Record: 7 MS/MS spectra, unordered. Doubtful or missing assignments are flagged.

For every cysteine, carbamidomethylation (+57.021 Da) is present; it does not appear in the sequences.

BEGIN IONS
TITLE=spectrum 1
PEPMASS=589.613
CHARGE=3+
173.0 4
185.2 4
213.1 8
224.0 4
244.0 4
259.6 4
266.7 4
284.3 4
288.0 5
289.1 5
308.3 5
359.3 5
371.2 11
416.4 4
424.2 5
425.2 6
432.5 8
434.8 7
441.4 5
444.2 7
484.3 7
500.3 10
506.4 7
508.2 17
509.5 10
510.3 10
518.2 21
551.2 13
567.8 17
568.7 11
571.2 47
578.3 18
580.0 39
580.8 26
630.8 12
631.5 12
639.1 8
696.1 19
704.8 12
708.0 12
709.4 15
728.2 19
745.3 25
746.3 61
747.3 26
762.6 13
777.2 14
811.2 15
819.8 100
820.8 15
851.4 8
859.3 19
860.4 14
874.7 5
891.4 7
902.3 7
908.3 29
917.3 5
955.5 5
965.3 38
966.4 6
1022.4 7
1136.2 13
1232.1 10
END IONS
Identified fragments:
y3 +SHK	371.2
y4 +F	518.2
y4 2+	259.6
y6 +DL	746.3
y7 +L	859.3
y8 +Y	1022.4
y11 2+ +E[+14.0157]EN	704.8
y12 2+ +D	762.6
y13 2+ +D	819.8
b2 +KD	244.0
b6	745.3
b7 +Y	908.3
b4-H2O	484.3
y6-H2O or b6-NH3	728.2
b9 or y9	1136.2
y6 isotope	747.3
Matches:
1) KDDE[+14.0157]ENYLDLFSHK (likely)
2) KDDEE[+14.0157]NYLDLFSHK (long shot)
Protein match: KH domain-containing, RNA-binding, signal transduction-associated protein 1 (KHDRBS1, Q07666) | Location: 139-152 | Taxon: Homo sapiens

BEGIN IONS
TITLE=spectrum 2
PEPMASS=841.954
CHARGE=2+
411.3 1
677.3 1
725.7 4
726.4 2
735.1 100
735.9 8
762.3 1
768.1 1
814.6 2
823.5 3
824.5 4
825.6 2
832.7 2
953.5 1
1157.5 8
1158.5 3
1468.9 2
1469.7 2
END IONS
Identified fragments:
y3 +TYK	411.3
y10	1157.5
y13 +PTI	1468.9
y13 2+	735.1
y10 isotope	1158.5
y13 isotope	1469.7
Matches:
1) TIPTIGFNVETVTYK (very likely)
Modifications: none | Calculated monoisotopic mass: 1681.8927 Da | Bonds covered: 3 of 14 | Protein match: ADP-ribosylation factor-like protein 1 (ARL1, P40616) | Location: 45-59 | Taxon: Homo sapiens

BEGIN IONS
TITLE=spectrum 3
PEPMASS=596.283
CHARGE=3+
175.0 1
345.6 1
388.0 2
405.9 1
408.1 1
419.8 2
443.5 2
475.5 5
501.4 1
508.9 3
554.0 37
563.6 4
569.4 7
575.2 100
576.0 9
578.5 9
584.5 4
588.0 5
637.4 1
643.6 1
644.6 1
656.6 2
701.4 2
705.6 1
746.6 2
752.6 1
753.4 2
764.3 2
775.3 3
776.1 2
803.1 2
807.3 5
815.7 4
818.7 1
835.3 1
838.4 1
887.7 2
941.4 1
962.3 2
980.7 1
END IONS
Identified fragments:
y4	578.5
y7 2+ +NQE	475.5
b6 2+	419.8
b12 2+	807.3
Matches:
1) [+42.0106]-RMEELHNQEM[+15.9949]QKR (long shot)

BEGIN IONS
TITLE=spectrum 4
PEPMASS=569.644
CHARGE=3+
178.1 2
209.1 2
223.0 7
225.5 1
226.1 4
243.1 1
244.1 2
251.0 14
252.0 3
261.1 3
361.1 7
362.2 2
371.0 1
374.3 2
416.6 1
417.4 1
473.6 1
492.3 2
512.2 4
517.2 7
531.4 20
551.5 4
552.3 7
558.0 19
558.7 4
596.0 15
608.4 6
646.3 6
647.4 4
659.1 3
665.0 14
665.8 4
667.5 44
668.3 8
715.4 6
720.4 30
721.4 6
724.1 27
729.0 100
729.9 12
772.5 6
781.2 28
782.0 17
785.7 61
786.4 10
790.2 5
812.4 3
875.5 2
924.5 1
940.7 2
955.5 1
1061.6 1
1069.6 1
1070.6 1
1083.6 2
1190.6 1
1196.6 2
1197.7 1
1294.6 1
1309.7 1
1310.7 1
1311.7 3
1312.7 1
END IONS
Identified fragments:
y2 +NK	261.1
y4 +E[+14.0157]L	517.2
y5 +E	646.3
y10 2+	608.4
y11 2+ +L	665.0
y12 2+ +Q	729.0
y13 2+ +L	785.7
b2 +HL	251.0
b4 +QL	492.3
b9	1061.6
b9 2+	531.4
b10 +E	1190.6
b10 2+	596.0
b11 2+ +E[+14.0157]	667.5
b12 2+ +L	724.1
b13 2+ +N	781.2
y11-NH3	1311.7
b3-H2O	361.1
a2	223.0
b3-H2O isotope	362.2
y11-NH3 isotope	1312.7
Matches:
1) HLQLAVR[+14.0157]NDEE[+14.0157]LNK (likely)

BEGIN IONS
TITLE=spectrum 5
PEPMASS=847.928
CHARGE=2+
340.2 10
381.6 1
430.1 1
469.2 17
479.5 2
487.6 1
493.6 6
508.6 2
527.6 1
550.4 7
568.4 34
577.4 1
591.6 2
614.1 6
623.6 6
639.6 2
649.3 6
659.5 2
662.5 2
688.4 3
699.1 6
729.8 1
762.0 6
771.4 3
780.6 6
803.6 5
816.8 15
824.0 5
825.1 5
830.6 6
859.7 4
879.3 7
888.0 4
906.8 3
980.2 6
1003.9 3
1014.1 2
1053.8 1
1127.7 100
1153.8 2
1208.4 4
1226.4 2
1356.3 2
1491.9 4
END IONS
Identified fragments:
y8	816.8
y11 +PDV	1127.7
y12 2+ +V	614.1
b3 +[+26.0157]-VDV	340.2
b4 +E	469.2
b5 +V	568.4
b7 +PD	780.6
b8 +V	879.3
b14	1491.9
b5-H2O	550.4
Matches:
1) [+26.0157]-VDVEVPDVSLEGPEGK (very likely)
Modifications: an acetaldehyde adduct on the N-terminus | Calculated monoisotopic mass: 1693.8410 Da | Bonds covered: 6 of 15 | Protein match: Neuroblast differentiation-associated protein AHNAK (AHNAK, Q09666) | Taxon: Homo sapiens

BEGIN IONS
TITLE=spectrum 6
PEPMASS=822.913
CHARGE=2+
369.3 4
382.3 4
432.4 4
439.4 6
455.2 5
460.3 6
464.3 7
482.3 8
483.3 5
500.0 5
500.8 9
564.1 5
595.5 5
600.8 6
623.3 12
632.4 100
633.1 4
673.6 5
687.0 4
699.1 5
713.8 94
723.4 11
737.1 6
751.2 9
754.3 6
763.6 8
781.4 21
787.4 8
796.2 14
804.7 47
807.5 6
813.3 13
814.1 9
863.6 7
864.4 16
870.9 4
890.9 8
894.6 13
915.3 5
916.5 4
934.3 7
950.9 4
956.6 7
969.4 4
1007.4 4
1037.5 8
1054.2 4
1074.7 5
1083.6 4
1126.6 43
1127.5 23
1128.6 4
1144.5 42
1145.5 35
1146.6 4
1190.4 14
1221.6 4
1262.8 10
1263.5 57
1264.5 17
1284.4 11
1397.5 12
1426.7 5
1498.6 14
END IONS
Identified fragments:
y4	460.3
y7 +SSM[+15.9949]	781.4
y8 +I	894.6
y9 +E[+14.0157]	1037.5
y11 +PE	1263.5
y11 2+	632.4
y12 +Y	1426.7
y12 2+	713.8
y13 2+ +F	787.4
b6	751.2
b7 +I	864.4
b11	1284.4
b12 +L	1397.5
b13 +T	1498.6
y11-H2O 2+	623.3
y11 isotope	1264.5
Matches:
1) AFYPEE[+14.0157]ISSM[+15.9949]VLTK (very likely)
2) AFYPE[+14.0157]EISSM[+15.9949]VLTK (long shot)
Modifications: methylation on E6 and oxidation on M10 | Calculated monoisotopic mass: 1643.8117 Da | Bonds covered: 10 of 13

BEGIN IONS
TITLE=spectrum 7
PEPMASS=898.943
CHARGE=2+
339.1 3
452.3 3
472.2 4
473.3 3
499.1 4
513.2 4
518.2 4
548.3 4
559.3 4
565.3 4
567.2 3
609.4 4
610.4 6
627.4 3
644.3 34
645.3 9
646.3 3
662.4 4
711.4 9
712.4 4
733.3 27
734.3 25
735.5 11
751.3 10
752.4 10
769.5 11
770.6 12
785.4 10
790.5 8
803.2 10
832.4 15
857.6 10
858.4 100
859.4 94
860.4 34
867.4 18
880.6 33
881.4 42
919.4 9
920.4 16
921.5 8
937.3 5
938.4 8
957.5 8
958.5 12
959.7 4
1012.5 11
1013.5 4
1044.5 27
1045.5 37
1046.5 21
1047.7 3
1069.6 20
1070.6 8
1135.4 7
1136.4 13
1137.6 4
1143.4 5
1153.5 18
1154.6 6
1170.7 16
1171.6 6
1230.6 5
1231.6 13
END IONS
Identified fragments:
y6	644.3
y10	1012.5
y11 +G	1069.6
y12 +T	1170.7
b9	785.4
b13	1153.5
b7-H2O	609.4
b7-NH3	610.4
b8-NH3	711.4
y6 isotope	645.3
b8-NH3 isotope	712.4
y10 isotope	1013.5
y11 isotope	1070.6
b13 isotope	1154.6
y12 isotope	1171.6
Matches:
1) GAE[+14.0157]AANVTGPDGVPVEGSR (long shot)

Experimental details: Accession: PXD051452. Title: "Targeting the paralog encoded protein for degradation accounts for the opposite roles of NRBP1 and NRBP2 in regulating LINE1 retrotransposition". Species: Homo sapiens. The proteins underwent trypsin digestion. Fragment masses are of low resolution, good to about 0.5 m/z.